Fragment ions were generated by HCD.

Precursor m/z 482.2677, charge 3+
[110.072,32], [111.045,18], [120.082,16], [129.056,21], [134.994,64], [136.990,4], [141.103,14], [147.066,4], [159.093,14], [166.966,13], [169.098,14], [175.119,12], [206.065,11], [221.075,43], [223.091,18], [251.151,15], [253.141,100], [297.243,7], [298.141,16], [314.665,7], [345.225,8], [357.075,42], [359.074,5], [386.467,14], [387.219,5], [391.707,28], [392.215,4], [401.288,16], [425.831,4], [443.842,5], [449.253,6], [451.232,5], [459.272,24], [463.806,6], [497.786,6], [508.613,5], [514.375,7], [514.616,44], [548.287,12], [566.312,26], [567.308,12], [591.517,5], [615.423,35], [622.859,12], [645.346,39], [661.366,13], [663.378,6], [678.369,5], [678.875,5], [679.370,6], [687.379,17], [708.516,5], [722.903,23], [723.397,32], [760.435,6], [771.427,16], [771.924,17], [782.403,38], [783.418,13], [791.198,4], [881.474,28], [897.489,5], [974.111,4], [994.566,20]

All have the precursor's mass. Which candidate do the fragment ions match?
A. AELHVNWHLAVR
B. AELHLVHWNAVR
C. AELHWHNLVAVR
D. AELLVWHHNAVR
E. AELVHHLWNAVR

Option B: AELHLVHWNAVR. The number of matched b and y ions is 8 for A, 14 for B, 8 for C, 6 for D and 7 for E.

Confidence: confident
Ion assignments: 175.119 y1; 345.225 y3; 459.272 y4; 645.346 y5; 782.403 y6; 391.707 y6²⁺; 881.474 y7; 994.566 y8; 497.786 y8²⁺; 566.312 y9²⁺; 622.859 y10²⁺; 687.379 y11²⁺; 451.232 b4; 663.378 b6; 314.665 y5-NH3²⁺; 678.369 y11-H2O²⁺; 678.875 y11-NH3²⁺; 110.072 imm H; 159.093 imm W